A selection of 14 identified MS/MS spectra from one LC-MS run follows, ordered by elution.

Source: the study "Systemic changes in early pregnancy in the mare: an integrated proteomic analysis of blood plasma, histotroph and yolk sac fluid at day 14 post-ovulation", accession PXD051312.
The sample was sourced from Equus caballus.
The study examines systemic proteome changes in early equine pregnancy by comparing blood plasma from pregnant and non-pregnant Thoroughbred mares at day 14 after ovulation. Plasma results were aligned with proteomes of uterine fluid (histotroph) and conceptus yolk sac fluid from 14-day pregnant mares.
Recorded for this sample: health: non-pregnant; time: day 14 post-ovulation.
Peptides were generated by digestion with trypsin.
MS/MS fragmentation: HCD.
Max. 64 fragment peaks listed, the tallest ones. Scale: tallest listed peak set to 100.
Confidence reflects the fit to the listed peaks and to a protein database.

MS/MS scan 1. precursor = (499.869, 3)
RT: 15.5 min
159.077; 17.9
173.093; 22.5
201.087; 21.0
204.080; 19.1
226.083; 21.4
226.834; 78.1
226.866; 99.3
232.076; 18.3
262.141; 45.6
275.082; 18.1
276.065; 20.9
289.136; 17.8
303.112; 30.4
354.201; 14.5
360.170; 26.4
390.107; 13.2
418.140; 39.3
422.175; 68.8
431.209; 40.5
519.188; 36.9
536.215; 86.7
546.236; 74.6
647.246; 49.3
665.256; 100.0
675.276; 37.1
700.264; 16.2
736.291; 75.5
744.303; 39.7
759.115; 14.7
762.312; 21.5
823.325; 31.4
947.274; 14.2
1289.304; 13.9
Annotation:
  262.141 y2+
  422.175 y3+
  536.215 y4+
  665.256 y5+
  736.291 y6+
  823.325 y7+
  289.136 b2+
  360.170 b3+
  431.209 b4+
  546.236 b5+
  675.276 b6+
  762.312 b7+
  519.188 y4-NH3+
  647.246 y5-H2O+
  744.303 b7-H2O+
  159.077 internal-SA
  173.093 internal-AE-CO
  201.087 internal-AE
  204.080 internal-C[Carbamidomethyl]A-CO
  232.076 internal-C[Carbamidomethyl]A
  275.082 internal-NC[Carbamidomethyl]
  276.065 internal-C[Carbamidomethyl]D
  303.112 internal-C[Carbamidomethyl]AA
  390.107 internal-NC[Carbamidomethyl]D
  418.140 internal-C[Carbamidomethyl]AAD
Assignment: KC[Carbamidomethyl]AADESAENC[Carbamidomethyl]DK - 0.99
Calculated mass: 1496.5872 Da
Explained intensity: 78%
Bonds covered: 10 of 12
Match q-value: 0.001
Residues whose order the peaks leave open: K1-C2, D12-K13

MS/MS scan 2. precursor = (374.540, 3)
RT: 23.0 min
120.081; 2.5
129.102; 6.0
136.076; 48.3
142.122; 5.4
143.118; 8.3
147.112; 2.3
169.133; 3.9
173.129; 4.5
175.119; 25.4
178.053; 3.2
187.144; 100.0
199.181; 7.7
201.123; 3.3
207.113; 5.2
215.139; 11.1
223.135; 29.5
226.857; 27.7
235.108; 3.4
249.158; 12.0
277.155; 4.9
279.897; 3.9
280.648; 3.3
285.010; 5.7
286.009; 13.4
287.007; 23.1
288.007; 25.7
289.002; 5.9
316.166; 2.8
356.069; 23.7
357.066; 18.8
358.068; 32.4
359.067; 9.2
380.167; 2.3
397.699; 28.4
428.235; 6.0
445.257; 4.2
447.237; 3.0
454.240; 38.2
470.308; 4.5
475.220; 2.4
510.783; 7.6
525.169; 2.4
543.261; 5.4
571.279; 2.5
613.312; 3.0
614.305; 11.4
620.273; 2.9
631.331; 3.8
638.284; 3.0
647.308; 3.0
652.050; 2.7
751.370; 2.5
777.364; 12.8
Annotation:
  147.112 y1+
  397.699 y8++
  454.240 y9++
  510.783 y10++
  215.139 b2+
  631.331 b6+
  129.102 y1-H2O+
  201.123 y2-NH3+
  777.364 y8-NH3+
  187.144 a2+
Assignment: TLLTDSATTAK - 0.95
Calculated mass: 1120.5976 Da
Explained intensity: 34%
Bonds covered: 5 of 10
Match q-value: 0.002
Residues whose order the peaks leave open: T4-S6, A7-A10

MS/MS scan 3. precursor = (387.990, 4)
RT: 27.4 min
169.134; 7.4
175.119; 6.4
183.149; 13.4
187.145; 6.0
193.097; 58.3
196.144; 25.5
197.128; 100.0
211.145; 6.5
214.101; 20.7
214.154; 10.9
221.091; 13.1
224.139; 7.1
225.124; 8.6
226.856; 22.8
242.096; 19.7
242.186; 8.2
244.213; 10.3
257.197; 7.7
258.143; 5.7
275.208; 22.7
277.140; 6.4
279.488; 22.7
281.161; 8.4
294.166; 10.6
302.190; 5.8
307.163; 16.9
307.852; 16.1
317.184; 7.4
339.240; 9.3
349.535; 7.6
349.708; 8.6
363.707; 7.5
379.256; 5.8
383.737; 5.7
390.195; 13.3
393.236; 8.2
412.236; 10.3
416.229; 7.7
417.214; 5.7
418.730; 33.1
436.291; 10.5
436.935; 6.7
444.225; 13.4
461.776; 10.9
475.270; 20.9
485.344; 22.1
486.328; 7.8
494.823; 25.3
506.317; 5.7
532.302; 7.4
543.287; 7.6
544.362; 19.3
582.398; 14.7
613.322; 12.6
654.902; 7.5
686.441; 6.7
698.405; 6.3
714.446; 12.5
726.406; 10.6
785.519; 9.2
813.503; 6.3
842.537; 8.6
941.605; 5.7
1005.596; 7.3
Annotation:
  275.208 y2+
  485.344 y4+
  582.398 y5+
  494.823 y8++
  544.362 y9++
  257.197 y2-H2O+
  224.139 b2-H2O+
  225.124 b2-NH3+
  281.161 b3-H2O+
  444.225 b4-H2O+
  543.287 b5-H2O+
  418.730 b7-H2O++
  475.270 b8-H2O++
  214.154 a2+
  383.737 parent-NH3++++
  339.240 internal-PLK
  393.236 internal-VHR
  436.291 internal-PPLK
  506.317 internal-VHRL
Assignment: QIGYVHRLPPLKK - 0.90
Calculated mass: 1547.9300 Da
Explained intensity: 30%
Bonds covered: 5 of 12
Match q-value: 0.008
Residues whose order the peaks leave open: Q1-Y4, H6-L8, P10-L11

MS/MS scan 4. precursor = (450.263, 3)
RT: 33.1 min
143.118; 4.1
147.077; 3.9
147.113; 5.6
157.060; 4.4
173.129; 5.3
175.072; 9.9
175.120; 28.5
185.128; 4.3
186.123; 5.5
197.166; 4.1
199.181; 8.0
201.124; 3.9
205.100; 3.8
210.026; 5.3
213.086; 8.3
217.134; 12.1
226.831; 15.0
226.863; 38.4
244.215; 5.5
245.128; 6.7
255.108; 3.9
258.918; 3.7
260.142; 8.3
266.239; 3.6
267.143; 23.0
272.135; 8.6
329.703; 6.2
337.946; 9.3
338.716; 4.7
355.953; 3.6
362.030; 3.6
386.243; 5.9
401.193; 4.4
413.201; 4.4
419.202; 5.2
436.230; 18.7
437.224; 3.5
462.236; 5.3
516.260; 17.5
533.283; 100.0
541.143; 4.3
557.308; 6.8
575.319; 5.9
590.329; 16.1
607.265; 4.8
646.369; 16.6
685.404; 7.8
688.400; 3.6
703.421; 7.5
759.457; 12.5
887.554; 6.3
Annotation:
  175.120 y1+
  436.230 y3+
  533.283 y4+
  267.143 y4++
  646.369 y5+
  759.457 y6+
  887.554 y7+
  462.236 b4+
  590.329 b5+
  703.421 b6+
  272.135 y2-NH3+
  419.202 y3-NH3+
  516.260 y4-NH3+
  685.404 b6-H2O+
  217.134 internal-PF-CO
  245.128 internal-PF
  260.142 internal-MK
Assignment: KTTMKIIPFNR - 0.99
Calculated mass: 1347.7697 Da
Explained intensity: 58%
Bonds covered: 6 of 10
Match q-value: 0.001
Residues whose order the peaks leave open: K1-M4, F9-N10

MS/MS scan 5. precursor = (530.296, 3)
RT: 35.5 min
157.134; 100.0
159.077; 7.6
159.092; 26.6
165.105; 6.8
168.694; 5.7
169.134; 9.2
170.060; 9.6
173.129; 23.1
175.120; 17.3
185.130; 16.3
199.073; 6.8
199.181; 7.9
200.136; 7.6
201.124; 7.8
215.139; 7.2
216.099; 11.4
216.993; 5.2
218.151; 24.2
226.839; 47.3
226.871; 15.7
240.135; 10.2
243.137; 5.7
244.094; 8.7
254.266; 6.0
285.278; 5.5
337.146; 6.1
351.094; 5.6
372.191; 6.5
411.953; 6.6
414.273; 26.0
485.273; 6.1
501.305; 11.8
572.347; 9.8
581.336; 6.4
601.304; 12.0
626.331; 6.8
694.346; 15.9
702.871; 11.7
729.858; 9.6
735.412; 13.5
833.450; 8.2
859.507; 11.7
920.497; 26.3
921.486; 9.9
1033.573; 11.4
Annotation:
  218.151 y2+
  414.273 y4+
  501.305 y5+
  572.347 y6+
  735.412 y7+
  920.497 y9+
  1033.573 y10+
  581.336 y11++
  702.871 y13++
  185.130 b2+
  201.124 y2-NH3+
  157.134 a2+
  159.077 internal-AS
  216.099 internal-NE-CO
  244.094 internal-NE
  372.191 internal-NEK
  485.273 internal-INEK
Assignment: AINEKLGQYASPVAK - 0.99
Calculated mass: 1587.8621 Da
Explained intensity: 49%
Bonds covered: 9 of 14
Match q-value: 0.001
Residues whose order the peaks leave open: A1-I2, N3-E4, G7-Q8, P12-V13, A14-K15

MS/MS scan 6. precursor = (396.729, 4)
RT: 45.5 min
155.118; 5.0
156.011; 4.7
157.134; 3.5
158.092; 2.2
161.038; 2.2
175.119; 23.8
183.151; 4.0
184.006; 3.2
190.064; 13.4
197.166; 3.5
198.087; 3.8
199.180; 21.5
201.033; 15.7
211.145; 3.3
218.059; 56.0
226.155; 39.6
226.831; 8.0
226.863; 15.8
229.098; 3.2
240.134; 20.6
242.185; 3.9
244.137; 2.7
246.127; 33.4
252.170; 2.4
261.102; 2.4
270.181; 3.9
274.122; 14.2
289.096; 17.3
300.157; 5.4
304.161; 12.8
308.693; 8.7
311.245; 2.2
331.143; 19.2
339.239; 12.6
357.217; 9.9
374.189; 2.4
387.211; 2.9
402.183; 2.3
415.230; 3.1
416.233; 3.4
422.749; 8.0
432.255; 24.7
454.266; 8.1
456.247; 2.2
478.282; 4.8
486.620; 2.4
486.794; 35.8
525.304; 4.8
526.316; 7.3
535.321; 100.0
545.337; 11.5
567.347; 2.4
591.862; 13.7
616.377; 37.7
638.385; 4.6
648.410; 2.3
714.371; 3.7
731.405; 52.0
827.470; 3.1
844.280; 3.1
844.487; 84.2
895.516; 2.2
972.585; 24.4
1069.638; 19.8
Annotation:
  175.119 y1+
  304.161 y2+
  432.255 y3+
  545.337 y4+
  616.377 y5+
  308.693 y5++
  731.405 y6+
  844.487 y7+
  422.749 y7++
  972.585 y8+
  486.794 y8++
  1069.638 y9+
  535.321 y9++
  357.217 y9+++
  591.862 y10++
  648.410 y11++
  289.096 b3+
  402.183 b4+
  158.092 y1-NH3+
  415.230 y3-NH3+
  714.371 y6-NH3+
  827.470 y7-NH3+
  478.282 y8-NH3++
  526.316 y9-H2O++
  261.102 a3+
  183.151 internal-IP-CO
  190.064 internal-GC[Carbamidomethyl]-CO
  211.145 internal-IP
  218.059 internal-GC[Carbamidomethyl]
  226.155 internal-PK
  242.185 internal-KL
  246.127 internal-C[Carbamidomethyl]L-CO
  274.122 internal-C[Carbamidomethyl]L
  300.157 internal-LDA
  331.143 internal-GC[Carbamidomethyl]L
  339.239 internal-IPK
  454.266 internal-PKLD
  525.304 internal-PKLDA
  638.385 internal-PKLDAL
Assignment: AGC[Carbamidomethyl]LIPKLDALKER - 0.99
Calculated mass: 1582.8865 Da
Explained intensity: 84%
Bonds covered: 11 of 13
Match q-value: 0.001
Residues whose order the peaks leave open: A1-C3

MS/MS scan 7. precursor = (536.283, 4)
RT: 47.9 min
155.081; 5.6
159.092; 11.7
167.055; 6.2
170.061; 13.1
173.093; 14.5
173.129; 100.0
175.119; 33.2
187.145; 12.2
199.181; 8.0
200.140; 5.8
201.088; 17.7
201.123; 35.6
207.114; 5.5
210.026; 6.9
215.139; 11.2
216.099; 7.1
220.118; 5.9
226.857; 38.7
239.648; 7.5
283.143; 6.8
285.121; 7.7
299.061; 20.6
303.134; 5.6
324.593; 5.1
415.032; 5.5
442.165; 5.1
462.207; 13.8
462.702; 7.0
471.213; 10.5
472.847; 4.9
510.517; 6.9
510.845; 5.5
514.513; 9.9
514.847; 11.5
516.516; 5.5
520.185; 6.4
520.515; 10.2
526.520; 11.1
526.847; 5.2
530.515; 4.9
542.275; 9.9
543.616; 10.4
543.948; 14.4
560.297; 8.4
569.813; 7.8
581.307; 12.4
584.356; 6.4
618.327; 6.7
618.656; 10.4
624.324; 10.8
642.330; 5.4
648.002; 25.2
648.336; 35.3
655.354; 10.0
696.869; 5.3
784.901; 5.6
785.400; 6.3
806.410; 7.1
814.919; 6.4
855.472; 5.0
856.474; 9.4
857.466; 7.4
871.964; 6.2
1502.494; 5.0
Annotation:
  175.119 y1+
  239.648 y3++
  560.297 y8++
  814.919 y13++
  543.616 y13+++
  581.307 y14+++
  624.324 y15+++
  648.002 y16+++
  201.123 b2+
  806.410 y13-NH3++
  173.129 a2+
  543.948 y13+++ isotope
  648.336 y16+++ isotope
Assignment: SLAELSGHLDRQVEEFRR - 0.90
Calculated mass: 2141.0978 Da
Explained intensity: 41%
Bonds covered: 7 of 17
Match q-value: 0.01
Residues whose order the peaks leave open: S1-L2, S6-D10, R11-E15, F16-R17

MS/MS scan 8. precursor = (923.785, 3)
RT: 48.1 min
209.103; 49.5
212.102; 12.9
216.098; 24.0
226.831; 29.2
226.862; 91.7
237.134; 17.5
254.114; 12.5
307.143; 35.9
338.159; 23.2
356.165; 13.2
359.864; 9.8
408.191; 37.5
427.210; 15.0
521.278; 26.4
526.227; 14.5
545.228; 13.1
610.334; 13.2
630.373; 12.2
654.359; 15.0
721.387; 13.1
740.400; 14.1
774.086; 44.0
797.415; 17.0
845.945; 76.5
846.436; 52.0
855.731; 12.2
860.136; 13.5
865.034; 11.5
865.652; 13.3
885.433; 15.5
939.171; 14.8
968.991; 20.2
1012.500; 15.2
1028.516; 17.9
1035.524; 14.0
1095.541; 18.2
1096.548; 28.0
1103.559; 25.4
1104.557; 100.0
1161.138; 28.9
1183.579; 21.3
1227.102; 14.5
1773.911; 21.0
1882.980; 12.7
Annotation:
  307.143 y2+
  408.191 y3+
  521.278 y4+
  721.387 y6+
  1028.516 y9+
  968.991 y17++
  1012.500 y18++
  1104.557 y20++
  1183.579 y22++
  1227.102 y23++
  1095.541 y20-H2O++
  545.228 b6-NH3+
Assignment: TSQSGTPSSPTPRENTISGYSLLTC[Carbamidomethyl]K - 0.90
Calculated mass: 2768.3287 Da
Explained intensity: 30%
Bonds covered: 10 of 25
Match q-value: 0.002
Residues whose order the peaks leave open: T1-Q3, G5-T6, P7-S8, P10-I17, S18-Y20, S21-L22, C25-K26

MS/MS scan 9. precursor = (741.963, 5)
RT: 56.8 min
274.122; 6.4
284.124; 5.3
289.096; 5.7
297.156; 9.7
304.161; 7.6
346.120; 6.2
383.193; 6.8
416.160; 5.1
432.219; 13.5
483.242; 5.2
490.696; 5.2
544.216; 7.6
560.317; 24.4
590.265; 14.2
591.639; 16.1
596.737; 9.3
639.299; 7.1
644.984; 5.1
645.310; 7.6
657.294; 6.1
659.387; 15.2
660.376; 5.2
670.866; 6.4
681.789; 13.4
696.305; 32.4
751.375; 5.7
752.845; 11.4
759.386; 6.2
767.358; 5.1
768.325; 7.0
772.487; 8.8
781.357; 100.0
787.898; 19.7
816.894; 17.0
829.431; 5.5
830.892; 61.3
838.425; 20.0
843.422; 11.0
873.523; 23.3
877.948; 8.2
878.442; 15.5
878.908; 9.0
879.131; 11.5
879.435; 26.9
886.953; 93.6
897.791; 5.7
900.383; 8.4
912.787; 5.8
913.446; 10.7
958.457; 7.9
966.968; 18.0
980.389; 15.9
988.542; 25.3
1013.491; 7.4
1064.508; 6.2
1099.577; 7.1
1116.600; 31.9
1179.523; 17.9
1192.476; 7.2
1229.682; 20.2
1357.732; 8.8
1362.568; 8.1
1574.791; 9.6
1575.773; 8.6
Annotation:
  304.161 y2+
  432.219 y3+
  560.317 y4+
  659.387 y5+
  873.523 y7+
  988.542 y8+
  1116.600 y9+
  1229.682 y10+
  1357.732 y11+
  759.386 y12++
  1574.791 y13+
  787.898 y13++
  838.425 y14++
  886.953 y15++
  591.639 y15+++
  966.968 y16++
  644.984 y16+++
  1064.508 b11+
  1179.523 b12+
  590.265 b12++
  696.305 b14++
  752.845 b15++
  781.357 b16++
  830.892 b17++
  645.310 b19+++
  1099.577 y9-NH3+
  670.866 y11-NH3++
  829.431 y14-H2O++
  877.948 y15-H2O++
  878.442 b18-H2O++
  878.908 b18-NH3++
  958.457 b19-H2O++
  274.122 internal-LC[Carbamidomethyl]
  284.124 internal-APD
  289.096 internal-C[Carbamidomethyl]Q
  346.120 internal-GC[Carbamidomethyl]Q
  383.193 internal-PDLG
  416.160 internal-C[Carbamidomethyl]PTG
  544.216 internal-PTGC[Carbamidomethyl]Q
Assignment: KAPDAGGC[Carbamidomethyl]VHADPDLGVLC[Carbamidomethyl]PTGC[Carbamidomethyl]QLQDTLVKQER - 0.99
Calculated mass: 3704.7709 Da
Explained intensity: 75%
Bonds covered: 20 of 33
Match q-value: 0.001
Residues whose order the peaks leave open: K1-A11, P13-D14, T28-L29, E33-R34

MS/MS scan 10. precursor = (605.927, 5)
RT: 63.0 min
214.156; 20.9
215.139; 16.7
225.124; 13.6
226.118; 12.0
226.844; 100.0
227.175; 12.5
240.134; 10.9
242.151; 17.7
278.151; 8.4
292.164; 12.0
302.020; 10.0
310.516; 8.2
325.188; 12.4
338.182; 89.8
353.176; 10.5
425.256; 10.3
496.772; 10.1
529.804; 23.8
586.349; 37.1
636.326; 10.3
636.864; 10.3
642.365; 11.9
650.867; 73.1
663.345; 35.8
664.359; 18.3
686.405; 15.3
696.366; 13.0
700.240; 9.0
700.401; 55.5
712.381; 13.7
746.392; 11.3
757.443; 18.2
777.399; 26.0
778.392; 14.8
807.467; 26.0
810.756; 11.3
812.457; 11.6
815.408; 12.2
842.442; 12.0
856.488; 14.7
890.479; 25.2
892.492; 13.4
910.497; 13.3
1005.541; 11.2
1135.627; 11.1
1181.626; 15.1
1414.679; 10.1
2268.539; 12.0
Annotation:
  338.182 y2+
  663.345 y5+
  890.479 y7+
  1181.626 y9+
  227.175 b2+
  242.151 internal-GAI
  325.188 internal-LNP
Assignment: ILQIENEGAIHREEIVYKLNPLDYR - 0.90
Calculated mass: 3024.6033 Da
Explained intensity: 21%
Bonds covered: 5 of 24
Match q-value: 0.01
Residues whose order the peaks leave open: Q3-V16, Y17-K18, L19-N20, P21-D23, Y24-R25

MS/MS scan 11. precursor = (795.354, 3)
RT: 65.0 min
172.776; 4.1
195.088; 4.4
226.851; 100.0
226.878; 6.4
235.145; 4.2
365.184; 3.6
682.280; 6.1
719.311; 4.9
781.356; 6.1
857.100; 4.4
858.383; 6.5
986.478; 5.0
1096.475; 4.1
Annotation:
  365.184 y3+
  858.383 y7+
  986.478 y8+
  195.088 b2+
  682.280 b7+
  781.356 b8+
Assignment: HGTDDGVVWMNWKGSWYSMK - 0.90
Calculated mass: 2383.0514 Da
Explained intensity: 20%
Bonds covered: 6 of 19
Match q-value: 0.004
Residues whose order the peaks leave open: H1-G2, T3-V7, W9-W12, G14-Y17, S18-K20

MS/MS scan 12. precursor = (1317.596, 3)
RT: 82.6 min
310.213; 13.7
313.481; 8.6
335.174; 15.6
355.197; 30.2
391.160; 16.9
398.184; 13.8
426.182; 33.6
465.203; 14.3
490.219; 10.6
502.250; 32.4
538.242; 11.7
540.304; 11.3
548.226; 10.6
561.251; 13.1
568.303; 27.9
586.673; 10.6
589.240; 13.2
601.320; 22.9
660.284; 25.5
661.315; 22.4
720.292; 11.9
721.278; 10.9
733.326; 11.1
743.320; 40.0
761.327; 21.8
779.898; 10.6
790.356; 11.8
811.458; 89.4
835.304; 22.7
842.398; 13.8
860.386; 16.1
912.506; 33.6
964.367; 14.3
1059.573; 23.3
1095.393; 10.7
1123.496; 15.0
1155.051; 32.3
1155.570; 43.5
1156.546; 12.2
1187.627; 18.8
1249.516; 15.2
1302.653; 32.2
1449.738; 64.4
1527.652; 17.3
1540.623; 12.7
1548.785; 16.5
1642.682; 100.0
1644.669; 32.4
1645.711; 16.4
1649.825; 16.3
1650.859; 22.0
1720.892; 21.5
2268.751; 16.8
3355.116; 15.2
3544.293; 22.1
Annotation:
  502.250 y4+
  601.320 y5+
  811.458 y7+
  912.506 y8+
  1059.573 y9+
  1187.627 y10+
  1302.653 y11+
  1449.738 y12+
  1548.785 y13+
  1649.825 y14+
  1720.892 y15+
  1155.051 y20++
  465.203 b4+
  1527.652 b13+
  1642.682 b14+
  355.197 y3-H2O+
  548.226 b5-H2O+
  661.315 b6-H2O+
  790.356 b7-H2O+
  720.292 b12-NH3++
  310.213 internal-PLV
  391.160 internal-FDQ
  426.182 internal-PPAC[Carbamidomethyl]
  568.303 internal-PLVEE
  660.284 internal-PPAC[Carbamidomethyl]YA
Assignment: TYEATLEKC[Carbamidomethyl]C[Carbamidomethyl]AEADPPAC[Carbamidomethyl]YATVFDQFTPLVEEPK - 0.90
Calculated mass: 3949.7736 Da
Explained intensity: 59%
Bonds covered: 14 of 33
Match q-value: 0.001
Residues whose order the peaks leave open: T1-A4, T5-A13, P15-Y19, P28-L29, E31-K34

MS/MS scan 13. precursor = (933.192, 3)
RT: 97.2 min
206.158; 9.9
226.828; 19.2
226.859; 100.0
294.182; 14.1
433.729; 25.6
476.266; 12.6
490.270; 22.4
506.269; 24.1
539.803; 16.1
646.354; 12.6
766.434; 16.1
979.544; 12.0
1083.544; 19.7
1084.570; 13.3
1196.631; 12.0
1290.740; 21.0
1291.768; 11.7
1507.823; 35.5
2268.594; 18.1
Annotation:
  506.269 y4+
  766.434 y6+
  1083.544 y9+
  1196.631 y10+
  1507.823 y13+
  433.729 b8++
  979.544 b9+
  490.270 b9++
  539.803 b10++
  1290.740 b12+
Assignment: QVREPGQALVVLPLTITTDFIPSFR - 0.90
Calculated mass: 2796.5538 Da
Explained intensity: 49%
Bonds covered: 8 of 24
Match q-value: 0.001
Residues whose order the peaks leave open: Q1-A8, V11-L12, P13-T15, T17-D19, F20-I21, P22-R25

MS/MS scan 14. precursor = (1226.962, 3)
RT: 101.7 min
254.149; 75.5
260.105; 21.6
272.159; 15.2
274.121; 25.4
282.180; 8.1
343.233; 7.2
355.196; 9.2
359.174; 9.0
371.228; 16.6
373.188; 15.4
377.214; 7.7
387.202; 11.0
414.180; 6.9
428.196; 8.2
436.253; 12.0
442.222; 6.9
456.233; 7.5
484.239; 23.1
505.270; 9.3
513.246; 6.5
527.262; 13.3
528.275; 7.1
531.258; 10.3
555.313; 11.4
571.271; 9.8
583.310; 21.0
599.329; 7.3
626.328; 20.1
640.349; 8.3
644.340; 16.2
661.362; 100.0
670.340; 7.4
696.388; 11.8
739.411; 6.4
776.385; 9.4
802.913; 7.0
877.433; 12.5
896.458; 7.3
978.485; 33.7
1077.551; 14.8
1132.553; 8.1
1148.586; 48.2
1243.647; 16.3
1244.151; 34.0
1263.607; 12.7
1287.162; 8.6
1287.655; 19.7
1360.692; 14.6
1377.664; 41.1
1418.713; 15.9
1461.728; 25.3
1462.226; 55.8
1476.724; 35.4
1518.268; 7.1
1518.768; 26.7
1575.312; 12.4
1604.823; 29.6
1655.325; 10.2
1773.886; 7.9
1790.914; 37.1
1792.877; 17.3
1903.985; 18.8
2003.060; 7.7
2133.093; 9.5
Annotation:
  377.214 y3+
  505.270 y4+
  661.362 y6+
  776.385 y7+
  877.433 y8+
  978.485 y9+
  1077.551 y10+
  1148.586 y11+
  1263.607 y12+
  1476.724 y14+
  1604.823 y15+
  802.913 y15++
  1790.914 y16+
  1903.985 y17+
  2003.060 y18+
  1243.647 y23++
  1287.162 y24++
  1360.692 y25++
  1461.728 y27++
  1518.268 y28++
  272.159 b3+
  371.228 b4+
  531.258 b5+
  644.340 b6+
  1377.664 b13+
  1773.886 y16-NH3+
  254.149 b3-H2O+
  513.246 b5-H2O+
  626.328 b6-H2O+
  739.411 b7-H2O+
  343.233 a4+
  260.105 internal-VC[Carbamidomethyl]
  274.121 internal-C[Carbamidomethyl]L
  355.196 internal-PSGL
  359.174 internal-VVC[Carbamidomethyl]
  373.188 internal-VC[Carbamidomethyl]L
  387.202 internal-C[Carbamidomethyl]LI
  484.239 internal-PSGLE
  583.310 internal-PSGLEV
  1244.151 y23++ isotope
  1287.655 y24++ isotope
  1462.226 y27++ isotope
Assignment: ATVVC[Carbamidomethyl]LISDFSPSGLEVIWKVNDAVTTDGVQTTR - 0.99
Calculated mass: 3677.8611 Da
Explained intensity: 80%
Bonds covered: 23 of 33
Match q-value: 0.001
Residues whose order the peaks leave open: A1-V3, S8-D9, P12-S13, G14-E16, V21-N22, G29-V30, T32-R34